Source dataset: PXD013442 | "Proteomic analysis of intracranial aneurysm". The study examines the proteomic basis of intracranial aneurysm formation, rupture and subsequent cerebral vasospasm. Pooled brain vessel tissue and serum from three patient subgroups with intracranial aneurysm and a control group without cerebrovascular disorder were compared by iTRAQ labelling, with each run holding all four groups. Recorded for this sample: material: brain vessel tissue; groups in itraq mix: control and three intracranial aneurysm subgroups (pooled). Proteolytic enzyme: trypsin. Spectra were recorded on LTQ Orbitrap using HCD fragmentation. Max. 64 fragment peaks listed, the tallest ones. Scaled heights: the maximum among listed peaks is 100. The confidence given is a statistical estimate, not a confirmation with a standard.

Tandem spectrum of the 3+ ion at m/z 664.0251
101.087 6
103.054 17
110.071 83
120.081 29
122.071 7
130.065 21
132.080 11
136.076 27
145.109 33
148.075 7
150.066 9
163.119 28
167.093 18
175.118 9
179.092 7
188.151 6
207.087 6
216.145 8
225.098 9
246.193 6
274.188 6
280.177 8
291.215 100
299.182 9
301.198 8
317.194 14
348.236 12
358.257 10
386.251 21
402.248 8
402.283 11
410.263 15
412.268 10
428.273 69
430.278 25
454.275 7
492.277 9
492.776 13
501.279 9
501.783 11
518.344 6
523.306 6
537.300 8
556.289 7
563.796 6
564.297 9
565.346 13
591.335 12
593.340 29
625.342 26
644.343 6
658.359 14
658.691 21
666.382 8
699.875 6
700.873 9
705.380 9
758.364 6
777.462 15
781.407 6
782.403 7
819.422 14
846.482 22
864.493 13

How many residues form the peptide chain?
Its length is 15 residues.

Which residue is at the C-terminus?
Lysine, i.e. K.

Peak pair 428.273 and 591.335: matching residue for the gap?
Gap 163.062: tyrosine (Y), residue mass 163.063.

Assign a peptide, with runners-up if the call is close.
{"(+144.10)-ATLYALSHAVNNYHK(+144.10)": "99%"}

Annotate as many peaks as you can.
291.215 [y1] | 110.071 [immonium H] | 428.273 [y2] | 145.109 [whole tag] | 593.340 [b4] | 136.076 [immonium Y] | 430.278 [b3] | 846.482 [b7-18] | 658.691 [precursor-17(3+)+i] | 410.263 [y2-18] | 777.462 [b6] | 658.359 [precursor-17(3+)] | 819.422 [y5] | 317.194 [b2] | 565.346 [a4] | 864.493 [b7] | 591.335 [y3] | 402.283 [a3] | 501.783 [b8(2+)+i] | 412.268 [b3-18] | 501.279 [b8(2+)] | 705.380 [y4] | 299.182 [b2-18] | 492.277 [b8-18(2+)] | 564.297 [y8(2+)+i] | 225.098 [internal SH] | 216.145 [b1] | 563.796 [y8(2+)] | 274.188 [y1-17] | 207.087 [internal SH-18] | 188.151 [a1]

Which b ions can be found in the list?
b1, b2, b3, b4, b6, b7 and b8.

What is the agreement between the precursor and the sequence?
Taking 664.0298 as the calculated m/z, the error equals -7.1 ppm.